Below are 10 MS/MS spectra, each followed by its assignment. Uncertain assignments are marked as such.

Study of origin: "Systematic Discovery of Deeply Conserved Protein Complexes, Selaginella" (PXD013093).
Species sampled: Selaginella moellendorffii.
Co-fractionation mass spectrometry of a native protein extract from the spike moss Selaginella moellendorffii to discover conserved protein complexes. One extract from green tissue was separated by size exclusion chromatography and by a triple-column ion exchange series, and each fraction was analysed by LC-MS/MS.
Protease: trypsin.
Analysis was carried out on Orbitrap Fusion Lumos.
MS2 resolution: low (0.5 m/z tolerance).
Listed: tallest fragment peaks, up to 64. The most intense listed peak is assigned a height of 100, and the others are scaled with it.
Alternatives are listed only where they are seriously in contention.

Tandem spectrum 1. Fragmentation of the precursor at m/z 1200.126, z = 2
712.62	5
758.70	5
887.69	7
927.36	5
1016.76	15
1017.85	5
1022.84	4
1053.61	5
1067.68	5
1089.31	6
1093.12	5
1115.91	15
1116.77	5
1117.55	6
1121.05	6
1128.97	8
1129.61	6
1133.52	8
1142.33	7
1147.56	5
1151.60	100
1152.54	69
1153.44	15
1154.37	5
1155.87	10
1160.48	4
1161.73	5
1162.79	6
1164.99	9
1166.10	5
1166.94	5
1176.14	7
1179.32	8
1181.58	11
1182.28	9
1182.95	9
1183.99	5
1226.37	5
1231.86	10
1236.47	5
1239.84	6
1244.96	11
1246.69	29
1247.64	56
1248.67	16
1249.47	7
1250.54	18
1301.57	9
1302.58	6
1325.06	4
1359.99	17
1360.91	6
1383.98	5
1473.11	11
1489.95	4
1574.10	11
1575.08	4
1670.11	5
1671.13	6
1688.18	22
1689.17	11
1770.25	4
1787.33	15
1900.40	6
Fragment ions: 758.70 y_7, 887.69 y_8 +E, 1016.76 y_9 +E, 1115.91 y_10 +V, 1244.96 y_11 +E, 1359.99 y_12 +D, 1473.11 y_13 +L, 1574.10 y_14 +T, 1688.18 y_15 +N, 1787.33 y_16 +V, 1900.40 y_17 +L, 1164.99 y_20++ +PW(diox)L, 712.62 b_6, 1155.87 b_10, 1383.98 b_12 +EV, 1670.11 y_15-H2O, 1671.13 y_15-NH3, 1022.84 b_9-H2O, 1017.85 y_9 isotope, 1116.77 y_10 isotope, 1360.91 y_12 isotope, 1575.08 y_14 isotope, 1689.17 y_15 isotope
Candidates:
1) APW(diox)LLVNTLDEVEEQTLGALR | 0.85
Protein: Uncharacterized protein (SELMODRAFT_94502, D8RI49); Residues the ladder does not order: P2-L4, Q15-R21

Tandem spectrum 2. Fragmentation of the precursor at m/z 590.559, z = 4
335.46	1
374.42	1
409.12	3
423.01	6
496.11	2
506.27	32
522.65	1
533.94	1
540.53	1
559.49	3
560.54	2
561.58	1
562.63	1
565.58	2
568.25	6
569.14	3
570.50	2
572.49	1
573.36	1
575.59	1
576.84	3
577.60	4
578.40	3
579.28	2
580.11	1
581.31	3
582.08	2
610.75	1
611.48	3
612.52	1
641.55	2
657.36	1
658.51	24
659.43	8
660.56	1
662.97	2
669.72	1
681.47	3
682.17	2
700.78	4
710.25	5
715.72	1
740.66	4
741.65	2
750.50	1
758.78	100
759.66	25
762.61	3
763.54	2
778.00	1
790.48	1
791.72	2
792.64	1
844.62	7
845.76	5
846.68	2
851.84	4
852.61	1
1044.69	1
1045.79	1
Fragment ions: 681.47 y_11++, 710.25 y_12++ +G, 758.78 y_13++ +P, 506.27 y_13+++, 851.84 y_14++ +W, 568.25 y_14+++, 559.49 b_5, 658.51 b_6 +V, 844.62 b_7 +W, 641.55 b_6-NH3, 560.54 b_5 isotope, 659.43 b_6 isotope
Candidates:
1) PYLGQVWPGPVHFPDFLHPR | 0.99
Residues the ladder does not order: P1-Q5, P10-R20

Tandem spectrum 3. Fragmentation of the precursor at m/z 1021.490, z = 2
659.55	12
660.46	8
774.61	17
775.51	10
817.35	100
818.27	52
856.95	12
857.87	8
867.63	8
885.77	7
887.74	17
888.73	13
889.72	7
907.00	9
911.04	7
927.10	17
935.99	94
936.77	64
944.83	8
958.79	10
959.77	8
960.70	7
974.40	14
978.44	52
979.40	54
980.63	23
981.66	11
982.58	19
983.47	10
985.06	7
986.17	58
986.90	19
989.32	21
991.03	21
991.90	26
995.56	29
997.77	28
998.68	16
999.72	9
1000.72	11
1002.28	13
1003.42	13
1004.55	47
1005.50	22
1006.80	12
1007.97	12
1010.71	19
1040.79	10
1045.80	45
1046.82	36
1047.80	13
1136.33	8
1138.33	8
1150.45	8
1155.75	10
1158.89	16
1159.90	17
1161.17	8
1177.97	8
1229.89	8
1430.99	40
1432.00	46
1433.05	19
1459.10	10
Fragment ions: 659.55 y_7, 774.61 y_8 +D, 887.74 y_9 +L, 958.79 y_10 +A, 1045.80 y_11 +S, 1158.89 y_12 +I, 1229.89 y_13 +A, 986.17 y_20++, 997.77 b_10, 1155.75 b_12 +SA, 867.63 b_9-NH3, 775.51 y_8 isotope, 998.68 b_10 isotope, 1046.82 y_11 isotope
Candidates:
1) ATPDEANNAISALDGAELGGR | 0.60

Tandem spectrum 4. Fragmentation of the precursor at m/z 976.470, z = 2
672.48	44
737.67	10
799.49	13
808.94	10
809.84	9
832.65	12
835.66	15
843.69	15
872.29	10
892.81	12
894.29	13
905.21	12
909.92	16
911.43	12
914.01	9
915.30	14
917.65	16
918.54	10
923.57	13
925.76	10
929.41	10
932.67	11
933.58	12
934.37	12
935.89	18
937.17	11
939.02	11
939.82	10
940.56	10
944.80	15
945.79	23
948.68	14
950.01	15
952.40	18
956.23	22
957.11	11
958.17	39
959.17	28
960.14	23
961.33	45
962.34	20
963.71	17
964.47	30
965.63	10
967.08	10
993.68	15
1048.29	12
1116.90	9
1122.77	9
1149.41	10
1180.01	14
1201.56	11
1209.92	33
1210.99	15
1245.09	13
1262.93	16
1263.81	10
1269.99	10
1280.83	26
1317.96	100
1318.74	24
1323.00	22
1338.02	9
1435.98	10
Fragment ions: 672.48 y_6, 835.66 y_7 +Y, 993.68 y_9 +GT, 1122.77 y_10 +E, 1209.92 y_11 +S, 1323.00 y_12 +I, 1435.98 y_13 +I, 1280.83 b_13, 1210.99 y_11 isotope
Candidates:
1) SSN(deam)GGLIISEGTYPTPDSR | 0.45

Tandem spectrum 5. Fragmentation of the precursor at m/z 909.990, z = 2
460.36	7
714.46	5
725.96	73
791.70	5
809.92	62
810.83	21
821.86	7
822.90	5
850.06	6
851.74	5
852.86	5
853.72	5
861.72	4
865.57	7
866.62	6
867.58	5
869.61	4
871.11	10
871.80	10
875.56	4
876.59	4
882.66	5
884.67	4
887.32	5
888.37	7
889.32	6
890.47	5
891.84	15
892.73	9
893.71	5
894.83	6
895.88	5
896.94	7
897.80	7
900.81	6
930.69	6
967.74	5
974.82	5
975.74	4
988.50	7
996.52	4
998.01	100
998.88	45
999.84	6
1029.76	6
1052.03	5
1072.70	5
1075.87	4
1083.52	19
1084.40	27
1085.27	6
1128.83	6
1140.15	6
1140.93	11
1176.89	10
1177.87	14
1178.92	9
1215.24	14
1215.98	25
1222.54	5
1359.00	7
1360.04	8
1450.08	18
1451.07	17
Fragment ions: 996.52 y_9
Candidates:
1) HRVASTGNAANPSRPRK | 0.25
2) LSPAPPSYLATFIPESK at M+1 | 0.05
Another sequence also explains some of the peaks.

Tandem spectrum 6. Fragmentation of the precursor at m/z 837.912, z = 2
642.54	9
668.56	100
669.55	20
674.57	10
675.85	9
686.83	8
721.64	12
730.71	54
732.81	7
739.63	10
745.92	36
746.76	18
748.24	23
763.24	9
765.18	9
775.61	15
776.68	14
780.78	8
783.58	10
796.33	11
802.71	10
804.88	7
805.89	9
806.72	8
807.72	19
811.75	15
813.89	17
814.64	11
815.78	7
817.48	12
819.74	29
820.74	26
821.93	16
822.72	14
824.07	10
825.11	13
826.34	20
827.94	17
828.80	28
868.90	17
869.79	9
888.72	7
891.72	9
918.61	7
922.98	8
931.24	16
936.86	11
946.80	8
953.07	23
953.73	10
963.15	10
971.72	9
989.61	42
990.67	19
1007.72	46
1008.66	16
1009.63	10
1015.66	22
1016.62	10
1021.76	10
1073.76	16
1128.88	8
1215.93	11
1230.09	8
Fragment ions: 668.56 y_6, 739.63 y_7 +A, 1015.66 y_9 +M(ox)E, 1128.88 y_10 +L, 1215.93 y_11 +S, 730.71 y_13++ +PF, 807.72 b_8, 1007.72 b_10 +EA, 642.54 b_7-H2O, 918.61 b_9-H2O, 989.61 b_10-H2O, 669.55 y_6 isotope, 990.67 b_10-H2O isotope, 1008.66 b_10 isotope, 1016.62 y_9 isotope
Candidates:
1) AGSPFSLM(ox)EAPPVEAR | 0.99
Protein: AAA+ ATPase domain-containing protein (SELMODRAFT_139726, D8QR57); Specificity: one end was not made by the enzyme; Residues the ladder does not order: A1-S3, P4-F5, P11-R16

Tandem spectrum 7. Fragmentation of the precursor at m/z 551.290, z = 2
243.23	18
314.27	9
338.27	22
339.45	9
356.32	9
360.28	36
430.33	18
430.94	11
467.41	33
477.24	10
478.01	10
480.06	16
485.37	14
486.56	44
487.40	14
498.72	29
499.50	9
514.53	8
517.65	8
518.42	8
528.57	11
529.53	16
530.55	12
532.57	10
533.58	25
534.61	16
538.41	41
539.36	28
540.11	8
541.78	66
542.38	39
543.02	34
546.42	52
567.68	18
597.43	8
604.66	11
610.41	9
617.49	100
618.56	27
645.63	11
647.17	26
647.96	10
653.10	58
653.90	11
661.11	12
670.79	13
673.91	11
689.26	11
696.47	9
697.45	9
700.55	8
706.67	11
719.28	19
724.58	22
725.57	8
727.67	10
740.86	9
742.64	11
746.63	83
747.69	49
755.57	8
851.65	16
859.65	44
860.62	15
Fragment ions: 360.28 y_3 +NAR, 546.42 y_4 +W, 617.49 y_5 +A, 746.63 y_6 +E, 859.65 y_7 +L, 243.23 b_2 +EL, 356.32 b_3 +L, 485.37 b_4 +E, 742.64 b_6 +AW, 338.27 b_3-H2O, 467.41 b_4-H2O, 538.41 b_5-H2O, 724.58 b_6-H2O, 542.38 prec-H2O++, 618.56 y_5 isotope, 725.57 b_6-H2O isotope, 747.69 y_6 isotope, 860.62 y_7 isotope
Candidates:
1) ELLEAWNAR | 0.99
Protein: Formamidase (SELMODRAFT_232980, D8S2D1); Specificity: one end was not made by the enzyme; Residues the ladder does not order: E1-L2, N7-R9

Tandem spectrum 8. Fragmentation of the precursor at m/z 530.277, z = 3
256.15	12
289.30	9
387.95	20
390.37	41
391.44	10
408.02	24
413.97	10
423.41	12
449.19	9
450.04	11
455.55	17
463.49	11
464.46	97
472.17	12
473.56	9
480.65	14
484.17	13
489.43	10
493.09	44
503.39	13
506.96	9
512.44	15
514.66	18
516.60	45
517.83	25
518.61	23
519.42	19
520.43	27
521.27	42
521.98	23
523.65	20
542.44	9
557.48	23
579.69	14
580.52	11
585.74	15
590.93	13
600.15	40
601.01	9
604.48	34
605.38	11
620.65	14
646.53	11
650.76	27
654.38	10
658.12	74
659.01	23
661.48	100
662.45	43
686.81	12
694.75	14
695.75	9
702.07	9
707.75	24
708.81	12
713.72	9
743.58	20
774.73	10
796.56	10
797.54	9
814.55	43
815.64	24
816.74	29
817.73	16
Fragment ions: 289.30 y_2 +NR, 390.37 y_3 +T, 489.43 y_4 +V, 604.48 y_5 +D, 661.48 y_6 +G, 387.95 y_7++ +I, 423.41 y_8++ +A, 516.60 y_9++ +W, 658.12 y_12++ +PSV, 557.48 b_6, 743.58 b_7 +W, 814.55 b_8 +A, 408.02 b_8++, 464.46 b_9++ +I, 493.09 b_10++ +G, 600.15 b_12++ +DV, 650.76 b_13++ +T, 796.56 b_8-H2O, 707.75 y_13++ or b_14++, 391.44 y_3 isotope, 605.38 y_5 isotope, 662.45 y_6 isotope, 815.64 b_8 isotope
Candidates:
1) SSVPSVWAIGDVTNR at M+1 | 0.99
Protein: Glutathione reductase (SELMODRAFT_164085, D8QML3); Residues the ladder does not order: S1-V3, P4-V6, N14-R15

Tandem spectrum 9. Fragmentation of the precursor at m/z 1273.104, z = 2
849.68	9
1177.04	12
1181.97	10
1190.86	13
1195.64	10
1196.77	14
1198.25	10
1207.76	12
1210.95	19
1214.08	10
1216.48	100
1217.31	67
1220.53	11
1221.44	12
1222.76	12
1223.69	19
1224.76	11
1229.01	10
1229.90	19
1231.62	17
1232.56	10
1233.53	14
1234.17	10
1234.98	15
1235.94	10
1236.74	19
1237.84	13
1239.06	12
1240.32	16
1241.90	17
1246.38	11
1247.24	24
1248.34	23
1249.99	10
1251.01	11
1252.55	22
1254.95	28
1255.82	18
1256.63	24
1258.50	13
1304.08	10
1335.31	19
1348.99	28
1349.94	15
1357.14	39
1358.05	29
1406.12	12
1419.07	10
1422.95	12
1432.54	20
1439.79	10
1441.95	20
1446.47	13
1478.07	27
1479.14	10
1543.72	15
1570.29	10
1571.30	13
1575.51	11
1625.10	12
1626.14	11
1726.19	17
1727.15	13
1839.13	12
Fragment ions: 849.68 y_7, 1177.04 y_10 +NNV, 1348.99 y_12 +GD, 1478.07 y_13 +E, 1625.10 y_14 +F, 1726.19 y_15 +T, 1839.13 y_16 +L, 1196.77 b_10, 1236.74 b_11-NH3, 1237.84 b_11-NH3 isotope, 1349.94 y_12 isotope, 1479.14 y_13 isotope, 1626.14 y_14 isotope, 1727.15 y_15 isotope
Candidates:
1) AEYDVQLTFEGDNNVLM(ox)QQVSK at M+1 | 0.60

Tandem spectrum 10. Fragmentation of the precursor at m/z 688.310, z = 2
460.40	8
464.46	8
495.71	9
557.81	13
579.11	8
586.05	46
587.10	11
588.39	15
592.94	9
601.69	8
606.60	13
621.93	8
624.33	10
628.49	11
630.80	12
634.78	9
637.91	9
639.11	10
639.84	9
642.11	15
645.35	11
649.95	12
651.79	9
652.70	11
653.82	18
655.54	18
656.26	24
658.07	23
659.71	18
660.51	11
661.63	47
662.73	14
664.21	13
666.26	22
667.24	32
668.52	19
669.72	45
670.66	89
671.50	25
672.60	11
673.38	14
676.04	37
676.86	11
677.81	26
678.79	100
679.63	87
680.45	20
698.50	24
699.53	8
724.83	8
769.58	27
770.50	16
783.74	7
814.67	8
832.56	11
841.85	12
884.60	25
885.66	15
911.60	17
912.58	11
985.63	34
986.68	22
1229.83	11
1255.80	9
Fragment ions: 464.46 y_4, 698.50 y_6 +PH, 769.58 y_7 +A, 884.60 y_8 +D, 985.63 y_9 +T, 586.05 y_11++ +GQ, 911.60 b_9, 588.39 b_6-H2O, 678.79 prec-H2O++, 699.53 y_6 isotope, 770.50 y_7 isotope, 885.66 y_8 isotope, 912.58 b_9 isotope, 986.68 y_9 isotope
Candidates:
1) GFGQTDAPHGMEK at M+1 | 0.99
Protein: soluble epoxide hydrolase (SELMODRAFT_181715, D8SQ23); Residues the ladder does not order: G1-F2, G3-Q4, P8-H9, G10-K13